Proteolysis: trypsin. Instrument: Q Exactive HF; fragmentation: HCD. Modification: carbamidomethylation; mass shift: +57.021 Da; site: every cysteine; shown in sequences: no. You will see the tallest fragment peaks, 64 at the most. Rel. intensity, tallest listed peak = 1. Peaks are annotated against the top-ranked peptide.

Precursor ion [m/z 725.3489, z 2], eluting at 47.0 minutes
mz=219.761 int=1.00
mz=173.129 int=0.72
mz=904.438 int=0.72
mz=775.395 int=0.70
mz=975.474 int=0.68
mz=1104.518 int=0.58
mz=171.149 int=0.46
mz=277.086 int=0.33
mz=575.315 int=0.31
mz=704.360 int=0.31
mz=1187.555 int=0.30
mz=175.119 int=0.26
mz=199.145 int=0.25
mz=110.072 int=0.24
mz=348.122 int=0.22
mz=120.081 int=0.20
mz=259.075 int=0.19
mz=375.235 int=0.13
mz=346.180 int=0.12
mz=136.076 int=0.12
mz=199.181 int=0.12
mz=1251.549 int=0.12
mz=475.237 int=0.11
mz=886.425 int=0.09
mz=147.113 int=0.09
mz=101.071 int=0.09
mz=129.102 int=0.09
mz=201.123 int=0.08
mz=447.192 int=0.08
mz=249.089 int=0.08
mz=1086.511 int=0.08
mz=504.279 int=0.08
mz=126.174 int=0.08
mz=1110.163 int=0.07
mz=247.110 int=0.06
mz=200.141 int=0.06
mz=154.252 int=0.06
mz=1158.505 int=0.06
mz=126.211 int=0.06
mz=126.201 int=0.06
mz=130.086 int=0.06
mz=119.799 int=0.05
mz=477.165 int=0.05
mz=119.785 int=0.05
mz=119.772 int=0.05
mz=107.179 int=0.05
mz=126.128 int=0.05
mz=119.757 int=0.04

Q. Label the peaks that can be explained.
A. a2 171.15, int(SI-CO) 173.13, y1 175.12, b2 199.15, int(SI) 201.12, int(VM[Oxidation]) 247.11, int(M[Oxidation]E-CO) 249.09, int(M[Oxidation]E-H2O) 259.08, int(M[Oxidation]E) 277.09, b3 346.18, int(M[Oxidation]EA) 348.12, y3 375.24, int(VM[Oxidation]EA) 447.19, int(M[Oxidation]EAE) 477.17, y4 504.28, y5 575.32, y6 704.36, y7 775.40, y8-H2O 886.43, y8 904.44, y9 975.47, y10-H2O 1086.51, y10 1104.52, y11-CH4SO 1187.56, y11 1251.55

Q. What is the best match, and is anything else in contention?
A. VVM[Oxidation]EAEAEAESIR, probability 99%

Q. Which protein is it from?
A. Flotillin-1 (Flo1, O61491), residues 308 to 320.

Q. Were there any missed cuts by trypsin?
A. There are none.

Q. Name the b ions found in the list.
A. b2 and b3.

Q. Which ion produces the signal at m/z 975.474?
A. m/z 975.474 is assigned as y9, that is, the last 9 residues (AEAEAESIR), charge 1+.